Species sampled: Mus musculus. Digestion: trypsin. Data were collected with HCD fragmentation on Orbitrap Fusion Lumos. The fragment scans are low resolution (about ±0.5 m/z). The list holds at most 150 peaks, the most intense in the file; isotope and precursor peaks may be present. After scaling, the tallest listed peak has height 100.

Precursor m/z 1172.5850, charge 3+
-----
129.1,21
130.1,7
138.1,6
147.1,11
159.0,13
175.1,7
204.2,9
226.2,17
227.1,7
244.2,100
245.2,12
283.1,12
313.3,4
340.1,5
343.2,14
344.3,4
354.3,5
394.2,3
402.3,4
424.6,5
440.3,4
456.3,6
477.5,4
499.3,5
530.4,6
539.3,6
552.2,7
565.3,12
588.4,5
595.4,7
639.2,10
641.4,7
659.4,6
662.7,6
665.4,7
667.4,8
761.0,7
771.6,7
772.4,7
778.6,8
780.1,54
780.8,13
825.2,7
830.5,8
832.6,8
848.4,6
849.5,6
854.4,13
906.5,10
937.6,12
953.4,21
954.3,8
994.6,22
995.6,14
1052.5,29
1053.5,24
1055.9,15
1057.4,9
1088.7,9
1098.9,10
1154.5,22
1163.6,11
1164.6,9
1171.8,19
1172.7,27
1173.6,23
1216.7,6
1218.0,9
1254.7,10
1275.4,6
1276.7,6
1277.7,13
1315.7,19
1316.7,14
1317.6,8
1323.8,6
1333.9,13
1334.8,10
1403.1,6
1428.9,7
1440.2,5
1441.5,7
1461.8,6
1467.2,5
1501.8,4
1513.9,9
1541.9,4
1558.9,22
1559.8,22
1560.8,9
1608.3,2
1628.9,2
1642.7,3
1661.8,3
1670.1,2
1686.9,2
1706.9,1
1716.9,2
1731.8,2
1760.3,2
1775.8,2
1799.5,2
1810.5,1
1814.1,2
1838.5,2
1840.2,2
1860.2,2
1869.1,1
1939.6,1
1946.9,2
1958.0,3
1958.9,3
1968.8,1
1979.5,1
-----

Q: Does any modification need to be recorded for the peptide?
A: No, none.

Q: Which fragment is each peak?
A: 129.1 is y1-H2O+, 147.1 is y1+, 226.2 is y2-H2O+, 244.2 is y2+, 343.2 is y3+, 456.3 is y4+, 667.4 is y13++, 780.1 is y15++, 830.5 is b16++, 854.4 is b7+, 906.5 is b18-H2O++, 937.6 is y8+, 953.4 is b8+, 954.3 is b8+ 13C, 994.6 is y9+, 995.6 is y9+ 13C, 1052.5 is b9+, 1053.5 is b9+ 13C, 1254.7 is b11+, 1276.7 is y12+, 1315.7 is y13-H2O+, 1333.9 is y13+, 1334.8 is y13+ 13C, 1403.1 is b28++, 1461.8 is y14+, 1467.2 is b29++, 1541.9 is y15-NH3+, 1558.9 is y15+, 1559.8 is y15+ 13C, 1642.7 is b16-NH3+, 1686.9 is y16+, 1716.9 is b17+, 1958.0 is b19+, 1958.9 is b19+ 13C

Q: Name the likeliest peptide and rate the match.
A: {"KFGDDYQVVTTSSSGSGLQPQGPGQGPQQQLVPK": "secure, 99%"}

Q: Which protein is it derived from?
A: G protein-activated inward rectifier potassium channel 1 (Kcnj3, P63250), residues 7 to 40.